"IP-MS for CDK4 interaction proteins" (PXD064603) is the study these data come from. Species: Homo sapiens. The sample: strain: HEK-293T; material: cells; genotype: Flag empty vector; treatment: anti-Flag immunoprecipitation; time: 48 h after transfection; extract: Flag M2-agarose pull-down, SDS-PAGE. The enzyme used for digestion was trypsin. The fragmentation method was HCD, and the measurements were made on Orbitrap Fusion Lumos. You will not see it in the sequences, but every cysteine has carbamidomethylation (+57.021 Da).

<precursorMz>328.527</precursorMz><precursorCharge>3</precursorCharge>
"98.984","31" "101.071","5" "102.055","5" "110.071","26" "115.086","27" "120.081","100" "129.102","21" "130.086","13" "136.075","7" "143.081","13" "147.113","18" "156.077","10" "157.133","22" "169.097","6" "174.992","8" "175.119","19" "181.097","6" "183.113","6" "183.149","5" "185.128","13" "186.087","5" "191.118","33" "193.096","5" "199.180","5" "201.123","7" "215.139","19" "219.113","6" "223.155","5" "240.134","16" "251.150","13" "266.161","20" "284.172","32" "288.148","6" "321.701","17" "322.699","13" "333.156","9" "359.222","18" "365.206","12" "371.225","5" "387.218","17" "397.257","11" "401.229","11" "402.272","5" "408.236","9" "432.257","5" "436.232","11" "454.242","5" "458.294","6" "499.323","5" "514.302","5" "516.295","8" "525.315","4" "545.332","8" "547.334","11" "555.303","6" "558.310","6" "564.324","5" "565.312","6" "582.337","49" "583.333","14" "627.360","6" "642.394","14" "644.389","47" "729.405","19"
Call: LEPPFRPK [95%]
Formula: C47H74N12O11
Monoisotopic mass: 982.5600 Da
Bond coverage: 4 of 7
From protein: Protein kinase C delta type (PRKCD, Q05655)
Position in protein: 616-623
Protein's organism: Homo sapiens
Measured neutral mass: 982.559 Da
Identified fragments: y1 +K at 147.113, y4 +FRP at 547.334, y5 +P at 644.389, y5^2+ at 322.699, y6^2+ +P at 371.225, y1-18 at 129.102, y1-17 at 130.086, y5-17 at 627.360, a2 at 215.139, internal PFR at 401.229, immonium E at 102.055, immonium F at 120.081